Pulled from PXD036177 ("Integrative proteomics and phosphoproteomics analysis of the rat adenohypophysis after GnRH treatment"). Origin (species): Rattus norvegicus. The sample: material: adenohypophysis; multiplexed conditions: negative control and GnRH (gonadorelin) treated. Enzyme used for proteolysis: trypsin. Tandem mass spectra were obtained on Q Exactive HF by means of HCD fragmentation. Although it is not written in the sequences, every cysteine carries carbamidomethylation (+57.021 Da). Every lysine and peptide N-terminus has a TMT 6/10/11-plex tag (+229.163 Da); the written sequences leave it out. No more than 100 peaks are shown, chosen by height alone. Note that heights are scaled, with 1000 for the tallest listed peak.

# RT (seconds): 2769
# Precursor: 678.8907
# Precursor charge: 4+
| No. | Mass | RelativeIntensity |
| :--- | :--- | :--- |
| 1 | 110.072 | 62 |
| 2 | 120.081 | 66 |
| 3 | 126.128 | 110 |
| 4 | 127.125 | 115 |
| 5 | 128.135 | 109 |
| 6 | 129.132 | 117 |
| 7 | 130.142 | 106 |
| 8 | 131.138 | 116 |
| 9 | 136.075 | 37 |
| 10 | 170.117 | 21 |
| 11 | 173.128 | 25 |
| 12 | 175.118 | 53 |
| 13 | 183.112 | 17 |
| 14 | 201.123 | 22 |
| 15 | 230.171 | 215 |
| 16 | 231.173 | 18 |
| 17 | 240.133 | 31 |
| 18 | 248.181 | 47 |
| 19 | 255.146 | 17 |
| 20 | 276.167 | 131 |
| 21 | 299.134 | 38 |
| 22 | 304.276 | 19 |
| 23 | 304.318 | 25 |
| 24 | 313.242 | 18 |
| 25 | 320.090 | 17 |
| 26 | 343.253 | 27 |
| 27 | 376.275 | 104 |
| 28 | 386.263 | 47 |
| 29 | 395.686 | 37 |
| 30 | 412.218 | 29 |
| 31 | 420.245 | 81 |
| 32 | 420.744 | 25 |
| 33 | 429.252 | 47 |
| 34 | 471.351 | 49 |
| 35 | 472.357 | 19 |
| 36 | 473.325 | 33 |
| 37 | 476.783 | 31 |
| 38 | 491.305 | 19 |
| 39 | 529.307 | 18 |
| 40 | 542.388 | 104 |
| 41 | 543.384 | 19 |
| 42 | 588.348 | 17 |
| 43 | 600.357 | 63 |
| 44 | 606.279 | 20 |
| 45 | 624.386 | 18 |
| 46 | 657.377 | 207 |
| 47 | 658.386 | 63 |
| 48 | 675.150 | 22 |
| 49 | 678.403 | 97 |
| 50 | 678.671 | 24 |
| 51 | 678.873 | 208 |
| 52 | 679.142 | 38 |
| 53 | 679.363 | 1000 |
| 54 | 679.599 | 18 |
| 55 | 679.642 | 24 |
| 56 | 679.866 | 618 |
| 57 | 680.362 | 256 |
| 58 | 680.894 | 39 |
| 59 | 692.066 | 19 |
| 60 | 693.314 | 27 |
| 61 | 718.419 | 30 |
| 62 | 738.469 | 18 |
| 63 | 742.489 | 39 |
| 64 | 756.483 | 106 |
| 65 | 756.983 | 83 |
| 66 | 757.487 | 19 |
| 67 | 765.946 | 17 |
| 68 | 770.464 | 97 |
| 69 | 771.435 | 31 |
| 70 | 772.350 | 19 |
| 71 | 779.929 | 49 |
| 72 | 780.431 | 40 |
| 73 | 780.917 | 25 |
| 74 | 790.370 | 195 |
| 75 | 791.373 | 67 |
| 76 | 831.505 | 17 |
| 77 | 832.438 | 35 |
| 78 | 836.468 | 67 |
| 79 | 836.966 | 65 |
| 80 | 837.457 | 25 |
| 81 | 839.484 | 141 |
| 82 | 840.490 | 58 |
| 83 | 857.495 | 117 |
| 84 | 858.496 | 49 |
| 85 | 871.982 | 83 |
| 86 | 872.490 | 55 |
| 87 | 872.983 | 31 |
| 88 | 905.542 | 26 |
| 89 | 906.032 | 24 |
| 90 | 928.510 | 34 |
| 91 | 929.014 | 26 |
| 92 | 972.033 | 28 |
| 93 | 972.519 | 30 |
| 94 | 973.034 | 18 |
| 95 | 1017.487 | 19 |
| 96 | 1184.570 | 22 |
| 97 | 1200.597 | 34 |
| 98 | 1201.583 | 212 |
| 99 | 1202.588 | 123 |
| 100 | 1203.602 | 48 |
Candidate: LEGAGLSLALKPSNLPSSQDTR, probability 0.99
PTMs: only the fixed ones
Elemental formula: C112[13C]8H204N30[15N]2O38
Intensity explained: 51%
Observed mass: 2711.534 Da
Residues the ladder does not order: E2-G3, P12-S13, S18-D20
Fragment matches: y1 = 175.118 | y2 = 276.167 | y5 = 606.279 | y6 = 693.314 | y7 = 790.370 | y7++ = 395.686 | y9 = 1017.487 | y11 = 1201.583 | y12++ = 779.929 | y13++ = 836.468 | y14++ = 871.982 | y15++ = 928.510 | y16++ = 972.033 | b1 = 343.253 | b3 = 529.307 | b4 = 600.357 | b5 = 657.377 | b6 = 770.464 | b7 = 857.495 | b11++ = 756.483 | b14++ = 905.542 | y7-H2O = 772.350 | y11-NH3 = 1184.570 | b7-H2O = 839.484 | internal LS-CO = 173.128 | internal LS-H2O = 183.112 | internal LS = 201.123 | internal PSN = 299.134 | internal PSNL = 412.218 | internal LK = 471.351 | internal ALK = 542.388 | whole tag = 230.171 | tag reporter = 126.128 | tag reporter = 127.125 | tag reporter = 128.135 | tag reporter = 129.132 | tag reporter = 130.142 | tag reporter = 131.138 | whole tag iso1 = 231.173 | internal LK iso1 = 472.357 | b5 iso1 = 658.386 | b11++ iso1 = 756.983 | b11++ iso2 = 757.487 | y12++ iso1 = 780.431 | y7 iso1 = 791.373 | y13++ iso1 = 836.966 | b7-H2O iso1 = 840.490 | b7 iso1 = 858.496 | y14++ iso1 = 872.490 | y15++ iso1 = 929.014 | y11 iso1 = 1202.588 | y11 iso2 = 1203.602